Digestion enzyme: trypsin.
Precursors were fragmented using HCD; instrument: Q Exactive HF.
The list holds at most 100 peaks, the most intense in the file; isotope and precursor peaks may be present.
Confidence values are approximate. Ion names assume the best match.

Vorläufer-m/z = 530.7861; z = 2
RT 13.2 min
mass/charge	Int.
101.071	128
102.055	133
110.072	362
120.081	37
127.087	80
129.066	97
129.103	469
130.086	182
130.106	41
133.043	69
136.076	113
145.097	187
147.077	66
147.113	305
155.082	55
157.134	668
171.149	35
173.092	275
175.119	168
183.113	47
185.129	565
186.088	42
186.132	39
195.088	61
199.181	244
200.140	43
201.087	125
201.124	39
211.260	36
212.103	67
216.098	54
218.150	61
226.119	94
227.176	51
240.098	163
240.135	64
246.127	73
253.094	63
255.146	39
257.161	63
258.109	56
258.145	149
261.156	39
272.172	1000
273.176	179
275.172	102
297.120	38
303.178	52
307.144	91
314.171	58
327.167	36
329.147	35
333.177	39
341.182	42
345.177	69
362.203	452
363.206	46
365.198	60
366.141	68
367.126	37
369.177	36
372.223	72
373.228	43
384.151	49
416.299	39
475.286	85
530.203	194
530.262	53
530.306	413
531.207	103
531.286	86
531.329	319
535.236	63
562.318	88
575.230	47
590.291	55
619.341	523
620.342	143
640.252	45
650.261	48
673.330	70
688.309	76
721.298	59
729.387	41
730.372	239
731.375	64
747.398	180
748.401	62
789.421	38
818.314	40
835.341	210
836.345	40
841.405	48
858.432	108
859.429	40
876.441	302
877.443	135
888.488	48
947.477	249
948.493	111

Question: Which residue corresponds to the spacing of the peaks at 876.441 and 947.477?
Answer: Observed 71.036, residue mass 71.037, matched to alanine (A).

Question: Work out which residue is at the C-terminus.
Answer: Lysine, symbol K.

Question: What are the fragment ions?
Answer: 101.071 = immonium Q; 102.055 = immonium E; 129.103 = y1-H2O; 130.086 = y1-NH3; 130.106 = y1-H2O isotope; 147.113 = y1; 157.134 = a2; 185.129 = b2; 186.132 = b2 isotope; 257.161 = y2-H2O; 258.145 = y2-NH3; 275.172 = y2; 314.171 = b3; 329.147 = int. AEQ; 345.177 = y3-NH3; 362.203 = y3; 363.206 = y3 isotope; 365.198 = y7-H2O++; 475.286 = y4; 562.318 = y5; 619.341 = y6; 620.342 = y6 isotope; 729.387 = y7-H2O; 730.372 = y7-NH3; 731.375 = y7-NH3 isotope; 747.398 = y7; 748.401 = y7 isotope; 858.432 = y8-H2O; 859.429 = y8-H2O isotope; 876.441 = y8; 877.443 = y8 isotope; 947.477 = y9

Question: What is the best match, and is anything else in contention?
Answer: LAEQGSISQK (prob. 0.99)
Likely co-fragmented peptide: IINADSDDAK, 2+, precursor 531.26. Ions: 218.150 = y2; 227.176 = b2; 333.177 = y3; 535.236 = y5; 650.261 = y6; 721.298 = y7; 835.341 = y8